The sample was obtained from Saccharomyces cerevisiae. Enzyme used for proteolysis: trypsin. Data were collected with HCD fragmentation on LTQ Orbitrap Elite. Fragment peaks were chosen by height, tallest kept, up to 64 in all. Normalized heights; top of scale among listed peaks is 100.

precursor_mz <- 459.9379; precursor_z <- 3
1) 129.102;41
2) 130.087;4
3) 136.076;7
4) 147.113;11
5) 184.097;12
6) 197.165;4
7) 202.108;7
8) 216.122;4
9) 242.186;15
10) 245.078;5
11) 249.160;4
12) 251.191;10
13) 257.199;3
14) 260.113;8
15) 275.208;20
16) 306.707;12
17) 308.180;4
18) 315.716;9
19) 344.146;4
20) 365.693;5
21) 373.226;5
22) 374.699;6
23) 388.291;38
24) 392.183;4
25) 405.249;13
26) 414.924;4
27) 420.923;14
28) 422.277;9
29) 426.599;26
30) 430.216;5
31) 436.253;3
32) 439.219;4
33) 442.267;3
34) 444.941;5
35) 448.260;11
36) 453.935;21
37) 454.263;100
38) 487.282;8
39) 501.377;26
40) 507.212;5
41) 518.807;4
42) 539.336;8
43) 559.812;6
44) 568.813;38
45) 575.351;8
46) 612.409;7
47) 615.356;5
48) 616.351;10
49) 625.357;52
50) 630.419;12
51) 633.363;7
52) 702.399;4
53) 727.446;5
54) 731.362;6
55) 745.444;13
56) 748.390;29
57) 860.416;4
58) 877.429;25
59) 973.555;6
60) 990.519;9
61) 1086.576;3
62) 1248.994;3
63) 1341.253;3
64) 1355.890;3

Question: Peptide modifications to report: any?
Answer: Yes. Reportable: succinylation on K4.

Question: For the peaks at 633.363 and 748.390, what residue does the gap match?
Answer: gap=115.027; residue=aspartate (D); residue mass=115.027

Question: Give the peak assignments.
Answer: 147.11 y1 +K | 275.21 y2 +K | 388.29 y3 +I | 501.38 y4 +I | 251.19 y4(2+) | 630.42 y5 +E | 315.72 y5(2+) | 745.44 y6 +D | 373.23 y6(2+) | 973.56 y7 +K[Succinyl] | 487.28 y7(2+) | 568.81 y8(2+) +Y | 625.36 y9(2+) +L | 242.19 b2 +KL | 405.25 b3 +Y | 633.36 b4 +K[Succinyl] | 748.39 b5 +D | 374.70 b5(2+) | 877.43 b6 +E | 439.22 b6(2+) | 990.52 b7 +I | 616.35 b9(2+) +IK | 129.10 y1-H2O | 130.09 y1-NH3 | 257.20 y2-H2O | 612.41 y5-H2O | 306.71 y5-H2O(2+) | 559.81 y8-H2O(2+) | 615.36 b4-H2O | 308.18 b4-H2O(2+) | 731.36 b5-NH3 | 365.69 b5-H2O(2+) | 860.42 b6-NH3 | 430.22 b6-H2O(2+) | 1086.58 b8-NH3 | 453.94 p-H2O(3+) | 454.26 p-NH3(3+) | 245.08 internal-DE | 344.15 internal-K[Succinyl]D | 392.18 internal-YK[Succinyl] | 507.21 internal-YK[Succinyl]D | 136.08 immonium Y

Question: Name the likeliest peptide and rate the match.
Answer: KLYK[Succinyl]DEIIKK (near certain, 99%)

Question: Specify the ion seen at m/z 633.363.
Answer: The peak at m/z 633.363 is the ion b4, which here means the first 4 residues (KLYK), charge 1+.

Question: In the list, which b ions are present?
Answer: b2, b3, b4, b5, b6, b7 and b9.